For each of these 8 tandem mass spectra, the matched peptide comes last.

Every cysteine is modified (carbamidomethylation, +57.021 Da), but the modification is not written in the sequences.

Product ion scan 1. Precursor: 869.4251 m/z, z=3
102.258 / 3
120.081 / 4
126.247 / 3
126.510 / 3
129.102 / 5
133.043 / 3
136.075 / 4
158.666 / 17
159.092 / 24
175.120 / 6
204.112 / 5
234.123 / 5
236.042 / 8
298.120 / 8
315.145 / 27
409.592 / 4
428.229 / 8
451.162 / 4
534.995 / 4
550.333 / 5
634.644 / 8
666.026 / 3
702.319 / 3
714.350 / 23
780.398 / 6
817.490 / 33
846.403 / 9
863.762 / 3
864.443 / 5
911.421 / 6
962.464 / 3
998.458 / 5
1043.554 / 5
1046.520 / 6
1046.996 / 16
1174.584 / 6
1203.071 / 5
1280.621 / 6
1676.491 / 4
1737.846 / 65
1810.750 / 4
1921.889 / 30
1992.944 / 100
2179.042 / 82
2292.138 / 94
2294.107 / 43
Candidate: WQLSVATEQPELEGPREGYGGFR
ID confidence: 0.90
Molecular formula: C116H172N32O37
Calculated monoisotopic mass: 2605.2561 Da
Error: -1.0 ppm
Measured neutral mass: 2605.253 Da
Annotated peaks: {"y1": 175.12, "y15²⁺": 846.40, "y17": 1921.89, "y18": 1992.94, "y19²⁺": 1046.52, "y20": 2179.04, "y21": 2292.14, "b2": 315.15, "b3": 428.23, "b2-NH3": 298.12, "precursor-NH3³⁺": 863.76, "imm F": 120.08, "imm Y": 136.08, "imm W": 159.09}

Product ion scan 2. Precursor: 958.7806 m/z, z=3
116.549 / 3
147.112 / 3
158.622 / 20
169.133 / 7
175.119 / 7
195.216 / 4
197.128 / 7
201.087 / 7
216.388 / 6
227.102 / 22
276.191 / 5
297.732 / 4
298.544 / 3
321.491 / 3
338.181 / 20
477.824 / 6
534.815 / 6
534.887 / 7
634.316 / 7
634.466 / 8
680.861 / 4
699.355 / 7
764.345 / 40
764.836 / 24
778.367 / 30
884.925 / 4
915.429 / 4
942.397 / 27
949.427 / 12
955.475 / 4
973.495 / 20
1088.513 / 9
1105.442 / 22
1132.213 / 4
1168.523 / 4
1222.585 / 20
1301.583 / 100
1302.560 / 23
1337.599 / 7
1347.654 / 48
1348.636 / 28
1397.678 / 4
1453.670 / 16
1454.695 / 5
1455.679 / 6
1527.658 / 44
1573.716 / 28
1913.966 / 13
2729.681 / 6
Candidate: AELSYRGPVSGTEPEPVYSMEAADYR
ID confidence: 0.90
Molecular formula: C125H188N32O44S
Calculated monoisotopic mass: 2873.3178 Da
Error: +0.8 ppm
Measured neutral mass: 2873.320 Da
Annotated peaks: {"y1": 175.12, "y2": 338.18, "y8": 942.40, "y11": 1301.58, "y13": 1527.66, "y13²⁺": 764.35, "b2": 201.09, "b9": 973.50, "b13": 1347.65, "b15-H2O²⁺": 778.37, "internal PV-CO": 169.13, "internal PV": 197.13, "internal EP": 227.10}

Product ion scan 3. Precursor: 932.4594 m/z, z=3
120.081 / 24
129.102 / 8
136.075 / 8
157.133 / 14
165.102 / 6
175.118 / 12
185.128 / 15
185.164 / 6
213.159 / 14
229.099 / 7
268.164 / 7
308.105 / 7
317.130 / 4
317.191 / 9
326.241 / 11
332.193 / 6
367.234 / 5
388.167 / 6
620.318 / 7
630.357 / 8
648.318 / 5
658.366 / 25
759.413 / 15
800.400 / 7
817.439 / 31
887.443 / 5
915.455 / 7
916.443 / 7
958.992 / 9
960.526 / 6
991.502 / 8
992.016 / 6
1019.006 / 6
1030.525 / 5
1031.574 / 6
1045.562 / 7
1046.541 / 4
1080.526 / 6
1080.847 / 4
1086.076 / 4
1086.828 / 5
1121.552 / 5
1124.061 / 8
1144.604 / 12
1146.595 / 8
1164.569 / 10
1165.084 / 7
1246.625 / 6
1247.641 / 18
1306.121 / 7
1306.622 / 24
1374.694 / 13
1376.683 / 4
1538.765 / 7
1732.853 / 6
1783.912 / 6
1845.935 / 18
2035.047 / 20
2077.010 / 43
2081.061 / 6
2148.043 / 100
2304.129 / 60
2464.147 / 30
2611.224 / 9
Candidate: ALFCGVACALDSDGTLVLDPTSKQEK
ID confidence: 0.90
Molecular formula: C119H195N31O42S2
Calculated monoisotopic mass: 2794.3517 Da
Error: +1.7 ppm
Measured neutral mass: 2794.356 Da
Annotated peaks: {"y7": 817.44, "y9": 1045.56, "y10": 1144.60, "y16": 1732.85, "y17": 1845.94, "y18²⁺": 958.99, "y19": 2077.01, "y20": 2148.04, "y21²⁺": 1124.06, "y22": 2304.13, "y23": 2464.15, "y24": 2611.22, "y24²⁺": 1306.12, "b2": 185.13, "b3": 332.19, "b6": 648.32, "y1-H2O": 129.10, "a2": 157.13, "a6": 620.32, "internal LV-CO": 185.16, "internal LV": 213.16, "internal FC": 308.11, "internal LVL": 326.24, "imm F": 120.08}

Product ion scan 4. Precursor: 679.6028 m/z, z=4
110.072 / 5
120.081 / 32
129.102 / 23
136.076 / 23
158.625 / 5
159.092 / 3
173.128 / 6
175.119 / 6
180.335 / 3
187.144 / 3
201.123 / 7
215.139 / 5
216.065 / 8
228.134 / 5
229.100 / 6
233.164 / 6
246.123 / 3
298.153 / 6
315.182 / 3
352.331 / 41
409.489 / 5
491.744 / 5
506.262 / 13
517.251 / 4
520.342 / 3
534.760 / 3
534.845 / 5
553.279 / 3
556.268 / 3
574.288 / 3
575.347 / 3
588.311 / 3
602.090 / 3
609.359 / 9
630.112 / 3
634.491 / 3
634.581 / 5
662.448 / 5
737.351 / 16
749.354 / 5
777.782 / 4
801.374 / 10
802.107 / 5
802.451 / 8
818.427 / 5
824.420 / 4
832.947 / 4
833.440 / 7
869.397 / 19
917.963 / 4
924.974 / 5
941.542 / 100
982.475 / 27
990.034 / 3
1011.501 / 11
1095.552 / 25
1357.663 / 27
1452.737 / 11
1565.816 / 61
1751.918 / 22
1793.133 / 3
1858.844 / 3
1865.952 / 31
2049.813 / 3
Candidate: AKSEGTYLNSVIESHTEFIFTTIK
ID confidence: 0.90
Molecular formula: C123H191N29O40
Calculated monoisotopic mass: 2714.3803 Da
Error: +0.7 ppm
Measured neutral mass: 2714.382 Da
Annotated peaks: {"y5": 609.36, "y12": 1452.74, "y13": 1565.82, "y14²⁺": 832.95, "y15": 1751.92, "y16": 1865.95, "y17²⁺": 990.03, "b6": 574.29, "b7": 737.35, "y1-H2O": 129.10, "y16-NH3²⁺": 924.97, "b6-H2O": 556.27, "b10-H2O²⁺": 517.25, "imm H": 110.07, "imm F": 120.08, "imm Y": 136.08}

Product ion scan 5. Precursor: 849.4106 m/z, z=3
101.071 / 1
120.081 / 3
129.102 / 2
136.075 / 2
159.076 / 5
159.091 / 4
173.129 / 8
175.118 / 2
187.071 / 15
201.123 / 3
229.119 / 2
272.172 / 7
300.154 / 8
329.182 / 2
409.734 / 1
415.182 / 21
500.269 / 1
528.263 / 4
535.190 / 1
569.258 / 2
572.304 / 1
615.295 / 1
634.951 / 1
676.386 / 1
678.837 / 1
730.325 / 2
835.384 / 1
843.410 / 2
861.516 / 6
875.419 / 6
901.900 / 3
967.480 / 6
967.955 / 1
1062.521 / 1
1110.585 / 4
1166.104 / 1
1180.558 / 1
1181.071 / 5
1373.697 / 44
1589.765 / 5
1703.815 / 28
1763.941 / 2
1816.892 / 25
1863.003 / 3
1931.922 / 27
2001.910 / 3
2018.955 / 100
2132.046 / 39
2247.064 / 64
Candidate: DALDLSDINSEPPRGSFPSFEPR
ID confidence: 0.99
Molecular formula: C111H168N30O39
Calculated monoisotopic mass: 2545.2085 Da
Error: +0.6 ppm
Measured neutral mass: 2545.210 Da
Annotated peaks: {"y1": 175.12, "y2": 272.17, "y12": 1373.70, "y14": 1589.77, "y15": 1703.82, "y16": 1816.89, "y17": 1931.92, "y18": 2018.96, "y19": 2132.05, "y20": 2247.06, "b2": 187.07, "b3": 300.15, "b4": 415.18, "b5": 528.26, "b6": 615.30, "b7": 730.33, "b8": 843.41, "y12-NH3²⁺": 678.84, "y18-NH3": 2001.91, "a2": 159.08, "a5": 500.27, "internal LS-CO": 173.13, "internal LS": 201.12, "internal LD": 229.12, "imm F": 120.08}

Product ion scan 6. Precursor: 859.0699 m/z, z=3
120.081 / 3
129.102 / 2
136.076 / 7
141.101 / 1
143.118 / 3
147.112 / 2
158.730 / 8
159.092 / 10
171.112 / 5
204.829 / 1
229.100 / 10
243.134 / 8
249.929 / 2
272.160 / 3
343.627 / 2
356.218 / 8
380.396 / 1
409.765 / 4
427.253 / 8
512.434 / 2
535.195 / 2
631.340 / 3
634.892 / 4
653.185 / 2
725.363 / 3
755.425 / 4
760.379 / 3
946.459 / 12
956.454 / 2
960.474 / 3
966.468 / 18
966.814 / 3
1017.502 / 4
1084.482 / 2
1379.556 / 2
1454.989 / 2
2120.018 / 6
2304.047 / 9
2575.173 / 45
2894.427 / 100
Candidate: GLTPPASYNLDDDQAAWENELQK
ID confidence: 0.90
Molecular formula: C112H167N29O41
Calculated monoisotopic mass: 2574.1874 Da
Error: +0.2 ppm
Measured neutral mass: 2574.188 Da
Annotated peaks: {"y1": 147.11, "y5": 631.34, "y6": 760.38, "y7": 946.46, "y8": 1017.50, "y20": 2304.05, "b2": 171.11, "b3": 272.16, "y1-H2O": 129.10, "a2": 143.12, "precursor": 2575.17, "imm Y": 136.08, "imm W": 159.09}

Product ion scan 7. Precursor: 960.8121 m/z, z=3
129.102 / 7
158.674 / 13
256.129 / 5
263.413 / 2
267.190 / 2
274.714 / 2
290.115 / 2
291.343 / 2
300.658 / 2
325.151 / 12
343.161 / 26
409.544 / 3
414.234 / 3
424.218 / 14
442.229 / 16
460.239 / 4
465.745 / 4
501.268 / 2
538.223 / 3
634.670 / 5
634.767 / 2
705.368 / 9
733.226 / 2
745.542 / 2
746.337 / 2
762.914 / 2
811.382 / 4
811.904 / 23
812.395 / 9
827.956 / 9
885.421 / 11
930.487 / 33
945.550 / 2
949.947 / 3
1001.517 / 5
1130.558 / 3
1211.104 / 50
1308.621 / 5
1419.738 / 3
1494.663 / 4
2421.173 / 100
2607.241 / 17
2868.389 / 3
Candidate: SSVSVPSESHPLSTINQEAPQPTATSTK
ID confidence: 0.90
Molecular formula: C121H198N34O47
Calculated monoisotopic mass: 2879.4149 Da
Error: -0.1 ppm
Measured neutral mass: 2879.414 Da
Annotated peaks: {"y7": 705.37, "y9": 930.49, "y9²⁺": 465.75, "y10": 1001.52, "y10²⁺": 501.27, "y11": 1130.56, "y23": 2421.17, "y23²⁺": 1211.10, "y25": 2607.24, "b5": 460.24, "b16²⁺": 811.90, "y1-H2O": 129.10, "b3-H2O": 256.13, "b4-H2O": 343.16, "b5-H2O": 442.23, "b26-NH3²⁺": 1308.62, "internal PQPT": 424.22, "internal PSESH": 538.22}

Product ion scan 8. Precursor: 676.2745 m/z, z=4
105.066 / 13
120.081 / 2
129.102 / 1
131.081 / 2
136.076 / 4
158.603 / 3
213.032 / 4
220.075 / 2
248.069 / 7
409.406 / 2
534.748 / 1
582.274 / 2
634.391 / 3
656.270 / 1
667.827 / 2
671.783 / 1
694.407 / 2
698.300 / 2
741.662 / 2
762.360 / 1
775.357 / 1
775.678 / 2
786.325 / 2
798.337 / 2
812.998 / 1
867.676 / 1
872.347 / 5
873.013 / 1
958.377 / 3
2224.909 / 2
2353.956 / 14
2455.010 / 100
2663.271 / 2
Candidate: SCTECVRVDKDCAYCTDEMFR
ID confidence: 0.90
Molecular formula: C107H168N32O40S5
Calculated monoisotopic mass: 2701.0699 Da
Error: -0.4 ppm
Measured neutral mass: 2701.069 Da
Annotated peaks: {"y4": 582.27, "y6": 798.34, "y7": 958.38, "y17": 2224.91, "y18": 2353.96, "y19": 2455.01, "y20³⁺": 872.35, "b2": 248.07, "a2": 220.08, "imm F": 120.08, "imm Y": 136.08}

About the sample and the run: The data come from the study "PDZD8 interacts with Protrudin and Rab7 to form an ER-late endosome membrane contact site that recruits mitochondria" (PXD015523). This one is from Homo sapiens. DSP-crosslinked HCT116 lysates; antibody pull-down on protein G magnetic beads, on-column trypsin digestion, C18 StageTips; 50 cm PepMap column, 140 min gradient, Q Exactive Plus, data-dependent top-10 HCD; MaxQuant/Andromeda peak lists. Protease: trypsin. Acquisition instrument: Q Exactive Plus. Note that fragments of known charge are reported as if singly charged.